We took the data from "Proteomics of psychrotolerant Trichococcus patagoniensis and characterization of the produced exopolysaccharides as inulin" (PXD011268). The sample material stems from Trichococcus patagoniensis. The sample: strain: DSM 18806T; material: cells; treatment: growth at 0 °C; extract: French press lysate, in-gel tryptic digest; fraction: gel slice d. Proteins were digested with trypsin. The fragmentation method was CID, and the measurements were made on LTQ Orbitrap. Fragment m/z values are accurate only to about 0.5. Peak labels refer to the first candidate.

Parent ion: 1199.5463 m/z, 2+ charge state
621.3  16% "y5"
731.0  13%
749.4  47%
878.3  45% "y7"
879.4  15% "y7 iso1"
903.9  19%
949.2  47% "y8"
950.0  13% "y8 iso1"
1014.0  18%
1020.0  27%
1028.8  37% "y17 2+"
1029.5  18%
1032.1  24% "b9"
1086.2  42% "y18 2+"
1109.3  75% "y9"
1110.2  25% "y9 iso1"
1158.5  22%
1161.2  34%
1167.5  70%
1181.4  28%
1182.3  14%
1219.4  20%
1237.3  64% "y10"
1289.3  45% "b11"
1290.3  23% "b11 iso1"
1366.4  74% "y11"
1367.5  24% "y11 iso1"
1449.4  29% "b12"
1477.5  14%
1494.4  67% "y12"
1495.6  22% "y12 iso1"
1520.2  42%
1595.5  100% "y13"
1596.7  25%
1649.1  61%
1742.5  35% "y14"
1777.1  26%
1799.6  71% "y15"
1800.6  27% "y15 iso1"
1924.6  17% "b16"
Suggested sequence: LIDQEGFTQEQC[Carbamidomethyl]AEQM[Oxidation]DIAR, confident
Elemental formula: C98H156N28O38S2
Precursor mass error: +8.5 ppm
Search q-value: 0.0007
Measured neutral mass: 2397.078 Da
Stretches of unproven order: Q4-E5, E14-Q15, D17-R20